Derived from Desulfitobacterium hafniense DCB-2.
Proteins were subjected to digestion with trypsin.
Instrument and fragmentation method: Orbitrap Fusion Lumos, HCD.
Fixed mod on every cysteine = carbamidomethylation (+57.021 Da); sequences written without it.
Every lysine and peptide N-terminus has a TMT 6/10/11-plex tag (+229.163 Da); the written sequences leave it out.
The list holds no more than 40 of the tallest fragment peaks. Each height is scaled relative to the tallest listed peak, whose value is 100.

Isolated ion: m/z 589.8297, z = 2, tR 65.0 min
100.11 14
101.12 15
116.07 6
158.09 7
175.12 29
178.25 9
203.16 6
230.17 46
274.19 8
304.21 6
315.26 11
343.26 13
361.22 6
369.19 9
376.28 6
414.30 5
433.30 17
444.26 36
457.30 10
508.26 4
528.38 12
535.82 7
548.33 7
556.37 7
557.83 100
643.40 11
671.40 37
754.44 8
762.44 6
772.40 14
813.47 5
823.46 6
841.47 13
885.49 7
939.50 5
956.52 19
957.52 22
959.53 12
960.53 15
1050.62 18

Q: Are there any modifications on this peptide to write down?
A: Yes; oxidation on M6.

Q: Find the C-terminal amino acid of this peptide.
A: Residue: arginine (R).

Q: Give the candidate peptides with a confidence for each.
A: LGGVDM[Oxidation]SVR (confidence 0.99)

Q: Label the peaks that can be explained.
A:
158.09 y1-NH3
175.12 y1
230.17 cleaved tag
274.19 y2
315.26 a1
343.26 b1
361.22 y3
444.26 y4-CH4SO
457.30 b3
508.26 y4
528.38 a4
556.37 b4
557.83 prec-CH4SO++
643.40 a5
671.40 b5
754.44 b6-CH4SO
772.40 y8-CH4SO
841.47 b7-CH4SO

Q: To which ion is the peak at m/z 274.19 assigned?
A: The m/z 274.19 peak is y2, meaning the last 2 residues (VR), charge 1+.

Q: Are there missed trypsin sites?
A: None.

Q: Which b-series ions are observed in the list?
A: b1, b3, b4 and b5.